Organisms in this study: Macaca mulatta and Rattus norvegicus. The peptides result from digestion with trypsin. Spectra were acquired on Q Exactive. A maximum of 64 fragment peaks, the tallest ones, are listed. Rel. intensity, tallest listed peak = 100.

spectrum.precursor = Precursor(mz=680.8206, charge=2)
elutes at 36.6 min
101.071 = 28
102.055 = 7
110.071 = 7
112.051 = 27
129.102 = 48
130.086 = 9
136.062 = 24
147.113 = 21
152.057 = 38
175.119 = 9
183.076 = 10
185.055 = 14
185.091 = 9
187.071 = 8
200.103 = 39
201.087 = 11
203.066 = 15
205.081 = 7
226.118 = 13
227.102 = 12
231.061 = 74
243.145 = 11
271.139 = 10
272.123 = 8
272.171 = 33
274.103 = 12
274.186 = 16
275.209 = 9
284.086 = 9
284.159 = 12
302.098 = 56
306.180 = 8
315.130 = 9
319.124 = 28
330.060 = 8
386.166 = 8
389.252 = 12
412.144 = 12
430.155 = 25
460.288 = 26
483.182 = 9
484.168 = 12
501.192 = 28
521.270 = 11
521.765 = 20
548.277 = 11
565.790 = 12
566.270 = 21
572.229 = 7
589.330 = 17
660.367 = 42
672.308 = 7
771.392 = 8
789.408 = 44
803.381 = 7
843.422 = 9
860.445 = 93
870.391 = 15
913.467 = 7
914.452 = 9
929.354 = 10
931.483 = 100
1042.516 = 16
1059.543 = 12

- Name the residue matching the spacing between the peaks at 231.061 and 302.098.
  That is a gap of 71.037, so it matches alanine (A) (residue mass 71.037).

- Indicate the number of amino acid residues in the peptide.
  It contains 13 residues.

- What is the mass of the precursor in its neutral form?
  1359.627 Da [(m/z − 1.00728) × 2].

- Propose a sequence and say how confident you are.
  DDAQAAEAEANKK
How sure: firm

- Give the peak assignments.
  101.071 -> immonium Q, 102.055 -> immonium E, 129.102 -> y1-H2O+, 130.086 -> y1-NH3+, 147.113 -> y1+, 183.076 -> internal AE-H2O, 187.071 -> internal DA, 200.103 -> internal AQ, 201.087 -> internal AE, 203.066 -> a2+, 231.061 -> b2+, 243.145 -> internal NK, 271.139 -> internal AQA, 272.123 -> internal AAE, 274.103 -> a3+, 275.209 -> y2+, 284.086 -> b3-H2O+, 302.098 -> b3+, 315.130 -> internal DAQ, 386.166 -> internal DAQA, 389.252 -> y3+, 412.144 -> b4-H2O+, 430.155 -> b4+, 460.288 -> y4+, 483.182 -> b5-H2O+, 484.168 -> b5-NH3+, 501.192 -> b5+, 521.270 -> y10-H2O++, 521.765 -> y10-NH3++, 565.790 -> y11++, 572.229 -> b6+, 589.330 -> y5+, 660.367 -> y6+, 672.308 -> p-NH3++, 771.392 -> y7-H2O+, 789.408 -> y7+, 843.422 -> y8-NH3+, 860.445 -> y8+, 913.467 -> y9-H2O+, 914.452 -> y9-NH3+, 931.483 -> y9+, 1042.516 -> y10-NH3+, 1059.543 -> y10+

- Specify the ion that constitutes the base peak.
  Ion: y9+. m/z: 931.483. Corresponds to the last 9 residues (AAEAEANKK), charge 1+.

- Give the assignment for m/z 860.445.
  m/z 860.445 is due to y8+, that is, the last 8 residues (AEAEANKK), charge 1+.

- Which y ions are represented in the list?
  y1, y2, y3, y4, y5, y6, y7, y8, y9, y10 and y11.